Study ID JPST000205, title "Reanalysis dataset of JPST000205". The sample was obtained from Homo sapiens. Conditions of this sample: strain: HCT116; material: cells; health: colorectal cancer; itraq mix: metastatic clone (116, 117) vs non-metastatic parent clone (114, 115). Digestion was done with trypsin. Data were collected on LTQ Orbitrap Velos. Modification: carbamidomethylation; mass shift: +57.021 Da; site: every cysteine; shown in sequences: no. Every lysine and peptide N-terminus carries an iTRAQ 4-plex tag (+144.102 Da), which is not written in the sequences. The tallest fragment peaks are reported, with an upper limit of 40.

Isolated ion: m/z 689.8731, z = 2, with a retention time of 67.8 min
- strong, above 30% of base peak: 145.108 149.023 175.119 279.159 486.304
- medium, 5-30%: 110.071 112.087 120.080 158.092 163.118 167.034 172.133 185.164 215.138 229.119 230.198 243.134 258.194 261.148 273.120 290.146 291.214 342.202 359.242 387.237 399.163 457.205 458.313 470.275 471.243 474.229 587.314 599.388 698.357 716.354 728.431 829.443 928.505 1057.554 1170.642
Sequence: IEVIEIM(ox)TDR, probability 0.99
Modifications: oxidation on M7
Formula: C56[13C]3H103N14[15N]O20S
Theoretical neutral mass: 1377.7296 Da
Backbone bonds with an ion: 7 of 9
Measured neutral mass: 1377.732 Da
Stretches of unproven order: I6-T8
Identified fragments:
175.119	y1
145.108	intact tag
486.304	b3
258.194	b1
587.314	y5-CH4SO
230.198	a1
387.237	b2
829.443	y7-CH4SO
728.431	b5
290.146	y2
716.354	y6-CH4SO
928.505	y8-CH4SO
458.313	a3
599.388	b4
158.092	y1-NH3
273.120	y2-NH3
474.229	y4-CH4SO
471.243	int. EVIE
1057.554	y9-CH4SO
342.202	int. EVI
359.242	a2
112.087	imm R-NH3